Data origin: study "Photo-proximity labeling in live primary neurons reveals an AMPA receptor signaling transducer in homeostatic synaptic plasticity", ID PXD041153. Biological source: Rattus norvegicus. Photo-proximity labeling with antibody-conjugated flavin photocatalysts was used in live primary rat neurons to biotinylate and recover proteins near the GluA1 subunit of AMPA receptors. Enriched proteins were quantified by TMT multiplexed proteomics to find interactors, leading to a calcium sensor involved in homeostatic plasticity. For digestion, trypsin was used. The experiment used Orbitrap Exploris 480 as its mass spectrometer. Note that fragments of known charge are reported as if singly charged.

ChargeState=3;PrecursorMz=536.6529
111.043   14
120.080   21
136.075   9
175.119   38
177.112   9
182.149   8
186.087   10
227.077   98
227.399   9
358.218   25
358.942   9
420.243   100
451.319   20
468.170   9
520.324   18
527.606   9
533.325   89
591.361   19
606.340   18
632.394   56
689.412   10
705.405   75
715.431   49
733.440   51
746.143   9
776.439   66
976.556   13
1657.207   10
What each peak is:
175.119 → y1
520.324 → y4
591.361 → y5
705.405 → y6
776.439 → y7
976.556 → y9
420.243 → b1
533.325 → b2
632.394 → b3
733.440 → b4
715.431 → b4-H2O
186.087 → internal AN
120.080 → imm. F
Interpretation: (tmtpro)-DIVTVANAVFVR
Estimated probability: 99%
Modifications: a TMTpro tag on the N-terminus | Error: +0.1 ppm | Share of listed intensity explained: 69% | Bonds covered: 9 of 11 | Taxon: Rattus norvegicus | Order not fixed by the main ion series: V9-V11